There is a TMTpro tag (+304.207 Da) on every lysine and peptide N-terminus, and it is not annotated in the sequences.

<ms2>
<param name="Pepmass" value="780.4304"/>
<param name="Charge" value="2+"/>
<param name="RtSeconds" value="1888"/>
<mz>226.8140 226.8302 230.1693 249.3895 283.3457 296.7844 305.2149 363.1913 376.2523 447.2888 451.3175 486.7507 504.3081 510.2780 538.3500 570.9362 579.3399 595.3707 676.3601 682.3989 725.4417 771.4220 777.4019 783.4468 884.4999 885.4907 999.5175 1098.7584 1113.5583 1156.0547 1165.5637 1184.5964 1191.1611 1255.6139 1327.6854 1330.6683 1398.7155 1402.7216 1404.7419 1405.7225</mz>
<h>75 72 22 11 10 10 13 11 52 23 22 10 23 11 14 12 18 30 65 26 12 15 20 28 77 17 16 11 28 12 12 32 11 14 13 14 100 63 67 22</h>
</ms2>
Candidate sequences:
1. AAGGN[+0.9840]TTSGSK | 99%
Mods: deamidation on N5
Calculated mass: 1558.8448 Da
Error: +0.9 ppm
Intensity explained: 43%
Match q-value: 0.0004
Observed mass: 1558.846 Da
Order not fixed by the main ion series: none
Ion assignments:
ion	m/z
y(1)	451.32
y(2)	538.35
y(3)	595.37
y(4)	682.40
y(5)	783.45
y(6)	884.50
y(7)	999.52
y(9)	1113.56
y(10)	1184.60
b(1)	376.25
b(2)	447.29
b(3)	504.31
b(5)	676.36
b(6)	777.40
parent-H2O 2+	771.42
whole tag	305.21

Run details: The digest was prepared with trypsin. What were the spectra measured on? Orbitrap Fusion Lumos.